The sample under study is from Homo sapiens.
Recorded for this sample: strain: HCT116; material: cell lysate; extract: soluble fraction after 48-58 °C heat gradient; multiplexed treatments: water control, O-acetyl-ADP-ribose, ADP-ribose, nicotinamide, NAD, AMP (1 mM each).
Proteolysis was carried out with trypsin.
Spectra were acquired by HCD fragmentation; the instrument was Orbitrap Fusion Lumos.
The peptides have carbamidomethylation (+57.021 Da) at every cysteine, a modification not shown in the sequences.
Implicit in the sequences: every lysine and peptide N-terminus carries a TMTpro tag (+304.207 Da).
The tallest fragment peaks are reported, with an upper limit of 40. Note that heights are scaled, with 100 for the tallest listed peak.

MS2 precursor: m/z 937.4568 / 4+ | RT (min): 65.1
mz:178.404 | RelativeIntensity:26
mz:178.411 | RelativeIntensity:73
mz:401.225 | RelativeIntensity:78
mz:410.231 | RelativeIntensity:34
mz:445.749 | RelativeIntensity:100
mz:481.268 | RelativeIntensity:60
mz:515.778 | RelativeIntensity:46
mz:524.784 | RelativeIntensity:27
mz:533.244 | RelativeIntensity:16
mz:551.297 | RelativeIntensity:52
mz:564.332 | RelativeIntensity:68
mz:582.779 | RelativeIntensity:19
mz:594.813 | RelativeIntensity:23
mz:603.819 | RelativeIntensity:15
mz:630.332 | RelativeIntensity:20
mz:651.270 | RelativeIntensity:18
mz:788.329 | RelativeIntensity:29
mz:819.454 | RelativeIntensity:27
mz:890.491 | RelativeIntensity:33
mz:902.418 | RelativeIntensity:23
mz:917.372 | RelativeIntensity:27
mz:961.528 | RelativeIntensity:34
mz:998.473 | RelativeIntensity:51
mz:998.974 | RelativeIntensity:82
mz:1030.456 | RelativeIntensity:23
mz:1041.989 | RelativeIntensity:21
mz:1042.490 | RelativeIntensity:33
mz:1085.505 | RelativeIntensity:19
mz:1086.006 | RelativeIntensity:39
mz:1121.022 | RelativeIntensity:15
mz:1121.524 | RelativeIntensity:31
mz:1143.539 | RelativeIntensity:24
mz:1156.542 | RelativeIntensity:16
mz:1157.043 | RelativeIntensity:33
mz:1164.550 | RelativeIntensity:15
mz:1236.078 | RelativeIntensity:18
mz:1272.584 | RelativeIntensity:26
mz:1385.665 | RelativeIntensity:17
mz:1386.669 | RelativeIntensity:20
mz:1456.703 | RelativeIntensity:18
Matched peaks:
564.33	b3
651.27	y5
788.33	y6
819.45	b6
890.49	b7
917.37	y7
961.53	b8
998.47	y19++
998.97	y19++ isotope
1030.46	y8
1041.99	y20++
1042.49	y20++ isotope
1085.51	y21++
1086.01	y21++ isotope
1121.02	y22++
1121.52	y22++ isotope
1143.54	y9
1156.54	y23++
1157.04	y23++ isotope
1272.58	y10
1385.67	y11
1386.67	y11 isotope
1456.70	y12
Best candidate: STAPSAAASASASAAASSPAGGGAEALELLEHCGVCR, 90%
Modifications: only the fixed ones | Mass error: +0.5 ppm | Matched intensity: 52% | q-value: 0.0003 | Protein match: Transcription intermediary factor 1-beta (TRIM28, Q13263) | Location: 33-69 | Neutral mass: 3745.798 Da | Order not shown by the fragments: S1-A3, P4-A6, S9-A14, P19-E25, C33-R37